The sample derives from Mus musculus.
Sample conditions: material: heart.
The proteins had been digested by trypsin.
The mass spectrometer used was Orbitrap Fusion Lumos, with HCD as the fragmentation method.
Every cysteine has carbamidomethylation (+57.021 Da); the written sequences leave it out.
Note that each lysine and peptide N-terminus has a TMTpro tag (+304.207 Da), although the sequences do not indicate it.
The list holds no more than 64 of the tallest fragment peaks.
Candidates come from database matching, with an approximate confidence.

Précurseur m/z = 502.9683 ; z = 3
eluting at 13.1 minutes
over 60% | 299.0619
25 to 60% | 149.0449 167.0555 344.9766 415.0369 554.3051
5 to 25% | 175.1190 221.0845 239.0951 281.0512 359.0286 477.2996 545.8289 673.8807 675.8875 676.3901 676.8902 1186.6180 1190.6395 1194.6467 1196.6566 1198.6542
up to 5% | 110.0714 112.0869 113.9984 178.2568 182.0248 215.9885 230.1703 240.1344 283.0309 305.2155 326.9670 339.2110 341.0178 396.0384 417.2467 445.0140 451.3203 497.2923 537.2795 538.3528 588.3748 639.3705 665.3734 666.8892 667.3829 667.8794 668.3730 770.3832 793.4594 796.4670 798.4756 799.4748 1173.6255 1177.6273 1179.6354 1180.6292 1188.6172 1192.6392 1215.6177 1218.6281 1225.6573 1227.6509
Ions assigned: 175.1190 -> y1 | 417.2467 -> y3 | 554.3051 -> y4 | 770.3832 -> y6 | 477.2996 -> b3++ | 545.8289 -> b4++ | 666.8892 -> b6++ | 537.2795 -> y4-NH3 | 497.2923 -> prec-NH3+++ | 110.0714 -> imm(H) | 112.0869 -> imm(R-NH3) | 305.2155 -> tag ion
Best candidate: KTDHLER
Conf.: probable, 95%
Modified residues: only the fixed ones | Chemical formula: C53[13C]14H113N15[15N]4O19 | Theoretical neutral mass: 1505.8811 Da | Precursor error: +1.3 ppm | Intensity explained: 16% | Backbone bonds with an ion: 4 of 6 | Source protein: Oxidoreductase NAD-binding domain-containing protein 1 (Oxnad1, Q8VE38) | Residues: 46-52 | Organism: Mus musculus